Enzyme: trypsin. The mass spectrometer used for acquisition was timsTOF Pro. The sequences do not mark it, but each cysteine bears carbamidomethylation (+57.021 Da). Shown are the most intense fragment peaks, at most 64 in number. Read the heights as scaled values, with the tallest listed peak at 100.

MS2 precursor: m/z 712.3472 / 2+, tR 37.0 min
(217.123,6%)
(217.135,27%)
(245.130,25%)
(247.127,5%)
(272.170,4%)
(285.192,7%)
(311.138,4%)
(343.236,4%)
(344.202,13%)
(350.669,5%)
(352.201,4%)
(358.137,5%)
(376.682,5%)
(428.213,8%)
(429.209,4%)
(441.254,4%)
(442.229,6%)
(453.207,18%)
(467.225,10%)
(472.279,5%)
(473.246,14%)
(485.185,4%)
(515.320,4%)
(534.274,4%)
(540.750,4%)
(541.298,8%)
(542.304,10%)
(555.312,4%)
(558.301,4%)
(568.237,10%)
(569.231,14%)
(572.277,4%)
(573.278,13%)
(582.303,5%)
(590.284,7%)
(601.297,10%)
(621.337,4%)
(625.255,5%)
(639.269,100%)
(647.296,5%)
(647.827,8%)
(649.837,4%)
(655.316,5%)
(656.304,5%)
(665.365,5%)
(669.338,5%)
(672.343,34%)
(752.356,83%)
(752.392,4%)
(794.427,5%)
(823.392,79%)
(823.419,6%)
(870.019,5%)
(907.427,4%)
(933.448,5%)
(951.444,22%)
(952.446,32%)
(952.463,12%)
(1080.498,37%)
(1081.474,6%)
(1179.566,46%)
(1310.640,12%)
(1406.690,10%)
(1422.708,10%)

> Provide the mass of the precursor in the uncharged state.
With 1.00728 as the proton mass, (m/z − 1.00728) × 2 = 1422.680 Da.

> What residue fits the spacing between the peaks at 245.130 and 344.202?
That is a gap of 99.072, so it matches valine (V) (residue mass 99.068).

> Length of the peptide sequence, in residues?
Residue count: 12.

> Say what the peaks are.
453.207: y3 +YDR
568.237: y4 +D
639.269: y5 +A
752.356: y6 +L
376.682: y6^2
823.392: y7 +A
951.444: y8 +Q
1080.498: y9 +E
540.750: y9^2
1179.566: y10 +V
590.284: y10^2
245.130: b2 +LM
344.202: b3 +V
473.246: b4 +E
601.297: b5 +Q
672.343: b6 +A
933.448: y8-18
467.225: y8-18^2
647.296: y11-17^2
655.316: b6-17
217.135: a2
428.213: internal VEQA
442.229: internal EQAL

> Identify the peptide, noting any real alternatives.
* LMVEQALADYDR: 99%